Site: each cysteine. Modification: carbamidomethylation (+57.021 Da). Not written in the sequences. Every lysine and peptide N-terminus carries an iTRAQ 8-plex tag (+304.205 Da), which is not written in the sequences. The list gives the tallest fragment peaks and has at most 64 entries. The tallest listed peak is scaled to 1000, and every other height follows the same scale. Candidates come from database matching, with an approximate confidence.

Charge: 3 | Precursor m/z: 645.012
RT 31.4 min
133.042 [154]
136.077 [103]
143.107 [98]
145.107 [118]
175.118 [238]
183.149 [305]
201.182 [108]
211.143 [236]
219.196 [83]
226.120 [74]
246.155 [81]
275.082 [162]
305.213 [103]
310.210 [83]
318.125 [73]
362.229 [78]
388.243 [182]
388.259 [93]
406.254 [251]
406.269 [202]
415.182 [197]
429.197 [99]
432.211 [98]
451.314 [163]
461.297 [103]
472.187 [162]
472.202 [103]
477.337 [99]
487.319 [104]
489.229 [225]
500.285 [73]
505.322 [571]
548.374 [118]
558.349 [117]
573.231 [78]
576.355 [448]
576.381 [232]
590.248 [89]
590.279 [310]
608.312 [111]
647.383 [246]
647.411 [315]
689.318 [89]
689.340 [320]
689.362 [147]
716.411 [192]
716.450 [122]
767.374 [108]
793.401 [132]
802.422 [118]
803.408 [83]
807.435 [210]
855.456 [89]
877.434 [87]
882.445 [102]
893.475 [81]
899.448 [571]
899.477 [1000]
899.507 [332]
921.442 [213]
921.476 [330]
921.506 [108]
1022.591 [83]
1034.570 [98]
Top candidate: TVAACNLPIVTGPCR (prob. 99%)
Mods: only the fixed ones
Share of listed intensity explained: 56%
Bonds covered: 13 of 14
Observed mass: 1932.014 Da
Fragment assignments: {"imm C(cam)": 133.042, "y1": 175.118, "LP-28 internal": 183.149, "LP internal": 211.143, "CN internal": 275.082, "cleaved tag": 305.213, "PIV internal": 310.210, "y2-17": 318.125, "b1": 406.254, "y3-17": 415.182, "y3": 432.211, "y4-17": 472.202, "a2": 477.337, "b2-18": 487.319, "y4": 489.229, "b2": 505.322, "a3": 548.374, "b3-18": 558.349, "b3": 576.355, "y5": 590.279, "b4": 647.411, "y6": 689.340, "y7": 802.422, "b5": 807.435, "y8-17": 882.445, "y8": 899.477, "b6": 921.476, "b7": 1034.570}

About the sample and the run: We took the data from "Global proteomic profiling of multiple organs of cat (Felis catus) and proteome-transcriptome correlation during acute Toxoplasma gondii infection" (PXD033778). The origin of the sample is Felis catus. Experimental condition: time: 7 days post-infection. Peptides were produced with trypsin as the protease. Measurements were performed with TripleTOF 5600 as the instrument.